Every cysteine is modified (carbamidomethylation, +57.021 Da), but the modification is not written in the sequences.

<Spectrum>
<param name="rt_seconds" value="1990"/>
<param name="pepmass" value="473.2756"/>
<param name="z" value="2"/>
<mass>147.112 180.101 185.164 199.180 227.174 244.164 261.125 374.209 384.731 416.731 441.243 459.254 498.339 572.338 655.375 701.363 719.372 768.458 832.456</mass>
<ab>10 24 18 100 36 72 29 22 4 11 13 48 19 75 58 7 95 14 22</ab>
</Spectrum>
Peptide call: ILM(+15.99)LGGTPK (0.99)
Monoisotopic mass: 944.5365 Da | Bonds covered: 6 of 8 | Stretches of unproven order: G5-T7
Peak annotations: {"y1": 147.112, "a2": 199.180, "b2": 227.174, "y2": 244.164, "int. LM(+15.99)": 261.125, "b3": 374.209, "y8-CH4SO^2+": 384.731, "y8^2+": 416.731, "y5-H2O": 441.243, "y5": 459.254, "y6": 572.338, "y7-CH4SO": 655.375, "y7-H2O": 701.363, "y7": 719.372, "y8-CH4SO": 768.458, "y8": 832.456}

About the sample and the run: The protease here was trypsin. Note that the instrument was Q Exactive.